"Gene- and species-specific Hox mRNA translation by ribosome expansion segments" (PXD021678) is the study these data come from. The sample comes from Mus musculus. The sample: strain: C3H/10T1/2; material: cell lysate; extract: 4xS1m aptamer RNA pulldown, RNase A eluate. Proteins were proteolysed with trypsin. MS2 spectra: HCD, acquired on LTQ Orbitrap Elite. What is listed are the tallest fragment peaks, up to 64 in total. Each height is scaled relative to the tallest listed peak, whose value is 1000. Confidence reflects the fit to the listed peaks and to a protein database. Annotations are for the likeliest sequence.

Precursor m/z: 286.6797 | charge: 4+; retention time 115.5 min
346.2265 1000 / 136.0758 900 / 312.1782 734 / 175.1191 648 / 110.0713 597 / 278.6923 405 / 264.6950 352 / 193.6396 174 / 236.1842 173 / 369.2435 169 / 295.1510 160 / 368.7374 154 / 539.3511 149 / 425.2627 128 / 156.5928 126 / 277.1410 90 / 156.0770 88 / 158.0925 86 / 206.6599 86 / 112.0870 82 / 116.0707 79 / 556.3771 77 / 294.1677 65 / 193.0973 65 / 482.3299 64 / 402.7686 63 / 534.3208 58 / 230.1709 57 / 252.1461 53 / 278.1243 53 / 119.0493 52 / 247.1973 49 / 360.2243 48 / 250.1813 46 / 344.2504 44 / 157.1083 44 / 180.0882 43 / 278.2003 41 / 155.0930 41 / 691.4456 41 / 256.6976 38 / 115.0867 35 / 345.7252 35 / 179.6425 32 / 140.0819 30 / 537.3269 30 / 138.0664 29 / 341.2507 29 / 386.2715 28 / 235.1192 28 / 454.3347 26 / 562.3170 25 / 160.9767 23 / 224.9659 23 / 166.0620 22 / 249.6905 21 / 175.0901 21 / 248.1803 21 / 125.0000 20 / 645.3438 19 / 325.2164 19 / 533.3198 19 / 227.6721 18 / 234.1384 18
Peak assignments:
| m/z | ion |
|---|---|
| 175.12 | y1 +R |
| 312.18 | y2 +H |
| 156.59 | y2(2+) |
| 425.26 | y3 +I |
| 645.34 | y5 +GY |
| 386.27 | b1 +[TMT6plex]-R |
| 193.64 | b1(2+) |
| 250.18 | b2(2+) +L |
| 556.38 | b3 +G |
| 278.69 | b3(2+) |
| 360.22 | b4(2+) +Y |
| 157.11 | y1-H2O |
| 158.09 | y1-NH3 |
| 294.17 | y2-H2O |
| 295.15 | y2-NH3 |
| 482.33 | b2-NH3 |
| 539.35 | b3-NH3 |
| 110.07 | imm H |
| 112.09 | imm R-NH3 |
| 136.08 | imm Y |
| 230.17 | tag ion |
Interpretation: [TMT6plex]-RLGYIHR, probability 0.99
Precursor error: +1.9 ppm; Explained intensity: 58%; Bond coverage: 6 of 6; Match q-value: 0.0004; Protein: ATP-dependent RNA helicase A (Dhx9, O70133); Protein positions: 901-907; Taxon: Mus musculus; Observed mass: 1142.690 Da